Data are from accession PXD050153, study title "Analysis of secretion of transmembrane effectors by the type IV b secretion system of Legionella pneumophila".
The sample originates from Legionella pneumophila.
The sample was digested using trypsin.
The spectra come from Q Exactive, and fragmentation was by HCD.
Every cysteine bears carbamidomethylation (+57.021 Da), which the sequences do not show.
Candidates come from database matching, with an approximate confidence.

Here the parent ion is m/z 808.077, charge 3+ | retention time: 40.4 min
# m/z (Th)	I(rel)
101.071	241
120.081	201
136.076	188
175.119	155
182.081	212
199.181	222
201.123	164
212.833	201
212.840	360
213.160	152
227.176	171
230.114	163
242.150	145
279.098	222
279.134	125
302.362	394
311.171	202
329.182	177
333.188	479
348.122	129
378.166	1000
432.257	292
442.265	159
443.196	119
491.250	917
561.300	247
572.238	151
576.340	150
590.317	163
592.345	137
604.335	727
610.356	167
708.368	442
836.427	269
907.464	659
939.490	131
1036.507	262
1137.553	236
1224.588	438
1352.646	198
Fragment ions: y8 at 907.464 | y3 at 333.188 | y6 at 708.368 | y11 at 1224.588 | y4 at 432.257 | y7 at 836.427 | y9 at 1036.507 | y5 at 561.300 | a1 at 101.071 | y10 at 1137.553 | b3-H2O at 311.171 | F immonium at 120.081 | y12 at 1352.646 | b3 at 329.182 | b6-H2O at 610.356 | internal TV at 201.123 | b2 at 230.114 | b4 at 442.265 | y1 at 175.119 | internal VI at 213.160 | internal LQ at 242.150 | b9-H2O at 939.490
Peptide call: QTVISVQNSLQSTEAQFEVGTR
Conf.: confident
Formula: C102H168N30O38 | Monoisotopic mass: 2421.2136 Da | Bonds covered: 14 of 21